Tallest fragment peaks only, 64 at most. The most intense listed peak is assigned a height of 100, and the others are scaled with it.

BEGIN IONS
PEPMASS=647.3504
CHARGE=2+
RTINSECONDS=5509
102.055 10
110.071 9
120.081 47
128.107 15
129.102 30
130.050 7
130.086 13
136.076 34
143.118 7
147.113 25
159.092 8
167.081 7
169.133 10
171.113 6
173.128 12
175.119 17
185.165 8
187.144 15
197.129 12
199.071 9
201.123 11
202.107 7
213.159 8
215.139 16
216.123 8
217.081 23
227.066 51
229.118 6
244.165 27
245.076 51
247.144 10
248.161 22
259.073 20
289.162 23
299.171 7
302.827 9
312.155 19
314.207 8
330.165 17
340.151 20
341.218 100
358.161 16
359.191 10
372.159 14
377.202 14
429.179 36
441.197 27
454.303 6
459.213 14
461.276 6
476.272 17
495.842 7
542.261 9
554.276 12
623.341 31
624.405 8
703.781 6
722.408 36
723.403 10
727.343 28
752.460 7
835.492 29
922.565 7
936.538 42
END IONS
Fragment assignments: y1 at 147.113, y2 at 248.161, y6 at 722.408, y7 at 835.492, y8 at 936.538, b2 at 245.076, b3 at 358.161, b4 at 459.213, y1-H2O at 129.102, y1-NH3 at 130.086, b2-H2O at 227.066, b3-H2O at 340.151, b4-H2O at 441.197, a1 at 102.055, a2 at 217.081, a3 at 330.165, Imm-F at 120.081
Top hit: EDLTIEVFVTK, about even or ELDTIEVFVTK, less likely
The peaks leave doubt about the order of one residue pair.

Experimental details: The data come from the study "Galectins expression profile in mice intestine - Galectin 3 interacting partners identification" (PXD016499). The sample under study is from Mus musculus. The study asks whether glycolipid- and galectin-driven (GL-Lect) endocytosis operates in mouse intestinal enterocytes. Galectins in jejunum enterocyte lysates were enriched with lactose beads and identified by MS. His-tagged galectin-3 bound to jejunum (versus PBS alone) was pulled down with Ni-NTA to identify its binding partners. Experimental condition: strain: C57BL/6; material: jejunum enterocytes. The proteins underwent trypsin digestion. These are HCD spectra.